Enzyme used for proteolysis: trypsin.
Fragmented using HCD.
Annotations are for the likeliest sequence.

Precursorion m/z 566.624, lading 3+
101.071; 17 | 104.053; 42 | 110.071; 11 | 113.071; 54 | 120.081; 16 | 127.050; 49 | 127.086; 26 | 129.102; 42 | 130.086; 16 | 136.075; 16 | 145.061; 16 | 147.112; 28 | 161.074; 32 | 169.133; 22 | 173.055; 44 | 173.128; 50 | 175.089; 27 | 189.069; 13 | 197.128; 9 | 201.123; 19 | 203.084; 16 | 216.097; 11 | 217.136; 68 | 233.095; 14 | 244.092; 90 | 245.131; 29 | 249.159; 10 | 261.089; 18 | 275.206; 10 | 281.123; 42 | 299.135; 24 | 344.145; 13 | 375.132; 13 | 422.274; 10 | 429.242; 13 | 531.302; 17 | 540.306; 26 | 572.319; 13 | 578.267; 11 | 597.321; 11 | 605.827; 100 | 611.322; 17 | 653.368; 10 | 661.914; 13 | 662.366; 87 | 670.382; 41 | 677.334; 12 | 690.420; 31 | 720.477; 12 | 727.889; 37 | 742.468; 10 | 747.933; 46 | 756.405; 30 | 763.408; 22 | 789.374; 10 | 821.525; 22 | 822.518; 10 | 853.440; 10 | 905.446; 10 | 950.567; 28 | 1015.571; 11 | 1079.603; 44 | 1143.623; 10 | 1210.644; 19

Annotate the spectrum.
104.053,Imm-M
120.081,Imm-F
129.102,y1-H2O
130.086,y1-NH3
145.061,a2
147.112,y1
173.055,b2
175.089,internal AM-CO
203.084,internal AM
216.097,a3
217.136,internal MI-CO
233.095,internal ME-CO
244.092,b3
245.131,internal MI
261.089,internal ME
275.206,y2
375.132,b4
422.274,y3
531.302,y9-H2O^2
540.306,y9^2
597.321,y10-NH3^2
605.827,y10^2
653.368,y11-H2O^2
662.366,y11^2
720.477,y6
727.889,y12^2
763.408,y13^2
821.525,y7
950.567,y8
1079.603,y9
1210.644,y10

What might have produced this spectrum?
GDAMIMEETGKIFKK
Confidence in the match: confident, 99%